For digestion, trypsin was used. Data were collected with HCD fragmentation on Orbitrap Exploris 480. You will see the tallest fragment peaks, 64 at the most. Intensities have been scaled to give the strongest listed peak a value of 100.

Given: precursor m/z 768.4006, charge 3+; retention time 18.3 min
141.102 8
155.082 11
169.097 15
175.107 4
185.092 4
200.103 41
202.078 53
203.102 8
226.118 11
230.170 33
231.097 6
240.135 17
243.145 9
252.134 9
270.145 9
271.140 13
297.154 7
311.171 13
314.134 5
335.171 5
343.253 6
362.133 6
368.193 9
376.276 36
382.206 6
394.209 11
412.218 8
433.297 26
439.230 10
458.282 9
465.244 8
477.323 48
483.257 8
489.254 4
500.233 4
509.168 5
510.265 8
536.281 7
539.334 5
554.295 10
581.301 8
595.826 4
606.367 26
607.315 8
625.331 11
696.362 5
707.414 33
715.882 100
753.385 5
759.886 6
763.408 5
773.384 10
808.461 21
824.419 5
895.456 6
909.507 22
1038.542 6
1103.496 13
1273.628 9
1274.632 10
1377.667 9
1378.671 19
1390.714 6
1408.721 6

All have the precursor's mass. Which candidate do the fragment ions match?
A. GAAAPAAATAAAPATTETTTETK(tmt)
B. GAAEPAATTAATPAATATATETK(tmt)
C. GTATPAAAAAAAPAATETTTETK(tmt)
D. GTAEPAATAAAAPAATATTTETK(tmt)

A, which is GAAAPAAATAAAPATTETTTETK(tmt).

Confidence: 99%
Fragment assignments: b3 at 200.103; whole tag at 230.170; internal AAP at 240.135; a4 at 243.145; internal PAT-H2O at 252.134; internal PAT at 270.145; b4 at 271.140; internal AAAP at 311.171; b5 at 368.193; y1 at 376.276; internal PAAAT at 412.218; b6 at 439.230; y2 at 477.323; internal PAAATA at 483.257; internal PATTE at 500.233; b7 at 510.265; b8 at 581.301; y3 at 606.367; y11-NH3^2 at 696.362; y4 at 707.414; b10 at 753.385; y5 at 808.461; b11 at 824.419; b12 at 895.456; y6 at 909.507; y7 at 1038.542; y11-H2O at 1390.714; y11 at 1408.721